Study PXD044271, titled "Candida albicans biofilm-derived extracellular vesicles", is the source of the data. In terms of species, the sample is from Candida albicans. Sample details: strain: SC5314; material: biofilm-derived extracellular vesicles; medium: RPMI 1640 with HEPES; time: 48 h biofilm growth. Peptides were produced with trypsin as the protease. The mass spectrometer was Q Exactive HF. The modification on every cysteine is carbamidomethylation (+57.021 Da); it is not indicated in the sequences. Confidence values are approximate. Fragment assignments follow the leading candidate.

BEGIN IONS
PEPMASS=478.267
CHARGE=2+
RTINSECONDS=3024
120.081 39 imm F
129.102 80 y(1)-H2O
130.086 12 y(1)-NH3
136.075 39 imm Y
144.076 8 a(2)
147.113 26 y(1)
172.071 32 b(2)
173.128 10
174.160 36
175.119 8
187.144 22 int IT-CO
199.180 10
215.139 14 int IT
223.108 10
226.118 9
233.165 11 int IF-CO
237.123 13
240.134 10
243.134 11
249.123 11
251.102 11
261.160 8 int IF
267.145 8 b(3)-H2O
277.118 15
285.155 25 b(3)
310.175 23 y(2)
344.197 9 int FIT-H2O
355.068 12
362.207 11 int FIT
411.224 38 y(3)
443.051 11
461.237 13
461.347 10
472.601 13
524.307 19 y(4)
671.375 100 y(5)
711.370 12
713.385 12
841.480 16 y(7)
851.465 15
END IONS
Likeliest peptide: NGIFITYK
How sure: almost certain
Modified residues: none | Bond coverage: 7 of 7 | Neutral mass: 954.519 Da | Cleavage: one end was not made by the enzyme | Order taken from the database: none